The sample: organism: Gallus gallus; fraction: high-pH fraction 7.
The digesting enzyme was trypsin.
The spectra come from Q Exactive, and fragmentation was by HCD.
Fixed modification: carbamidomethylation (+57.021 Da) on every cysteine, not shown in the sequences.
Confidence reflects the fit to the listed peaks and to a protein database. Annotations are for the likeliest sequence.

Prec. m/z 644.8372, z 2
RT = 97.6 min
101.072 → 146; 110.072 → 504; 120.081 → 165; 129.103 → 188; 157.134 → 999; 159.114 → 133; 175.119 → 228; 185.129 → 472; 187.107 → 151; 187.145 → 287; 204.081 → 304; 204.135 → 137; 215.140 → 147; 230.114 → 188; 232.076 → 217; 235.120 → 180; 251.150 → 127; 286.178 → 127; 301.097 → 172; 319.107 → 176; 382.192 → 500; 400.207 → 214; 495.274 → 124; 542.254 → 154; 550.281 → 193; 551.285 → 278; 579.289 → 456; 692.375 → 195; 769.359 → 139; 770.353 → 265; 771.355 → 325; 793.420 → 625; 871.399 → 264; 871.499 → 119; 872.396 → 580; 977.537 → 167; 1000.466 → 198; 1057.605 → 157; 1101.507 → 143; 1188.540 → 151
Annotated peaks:
ion	m/z
y2 +GK	204.135
y8	871.499
y10 +SV	1057.605
b2 +CA	232.076
b3 +S	319.107
y1-H2O	129.103
y2-NH3	187.107
b3-H2O	301.097
a2	204.081
imm. Q	101.072
Leading candidate: CASVAQQLLNGK
How sure: 0.90
Calculated mass: 1287.6605 Da
Explained intensity: 17%
Bond coverage: 4 of 11
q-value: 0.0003
Measured neutral mass: 1287.660 Da